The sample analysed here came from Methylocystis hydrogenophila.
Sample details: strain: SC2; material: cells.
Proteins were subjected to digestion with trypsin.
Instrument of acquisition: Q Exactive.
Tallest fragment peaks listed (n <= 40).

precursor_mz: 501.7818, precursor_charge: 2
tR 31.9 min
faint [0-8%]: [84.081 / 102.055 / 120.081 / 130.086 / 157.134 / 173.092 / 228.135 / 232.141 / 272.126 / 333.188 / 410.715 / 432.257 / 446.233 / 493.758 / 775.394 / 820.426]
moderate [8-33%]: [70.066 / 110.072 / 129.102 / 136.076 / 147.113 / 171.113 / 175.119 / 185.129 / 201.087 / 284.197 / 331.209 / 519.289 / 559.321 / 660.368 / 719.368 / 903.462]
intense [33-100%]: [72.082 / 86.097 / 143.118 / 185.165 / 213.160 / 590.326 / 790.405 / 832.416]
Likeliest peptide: VLAEASVTGR
How sure: high
Modified residues: none
Formula: C42H75N13O15
Precursor error: -1.5 ppm
Explained intensity: 68%
Cleavages seen: 8 of 9
Protein match: Cyclic pyranopterin monophosphate synthase (moaC, A0ABX6EKE4)
Peak annotations: 72.08 -> imm(V) | 86.10 -> imm(L/I) | 102.06 -> imm(E) | 157.13 -> int(LA-CO) | 173.09 -> int(AE-CO) | 175.12 -> y(1) | 185.13 -> int(LA) | 185.17 -> a(2) | 201.09 -> int(AE) | 213.16 -> b(2) | 232.14 -> y(2) | 272.13 -> int(AEA) | 284.20 -> b(3) | 333.19 -> y(3) | 432.26 -> y(4) | 519.29 -> y(5) | 590.33 -> y(6) | 719.37 -> y(7) | 790.41 -> y(8)
Likely co-fragmented peptide: VAGDTIDVGR (2+), giving 171.11 -> b(2) | 228.14 -> b(3) | 331.21 -> y(3) | 446.23 -> y(4) | 559.32 -> y(5) | 660.37 -> y(6) | 775.39 -> y(7) | 832.42 -> y(8)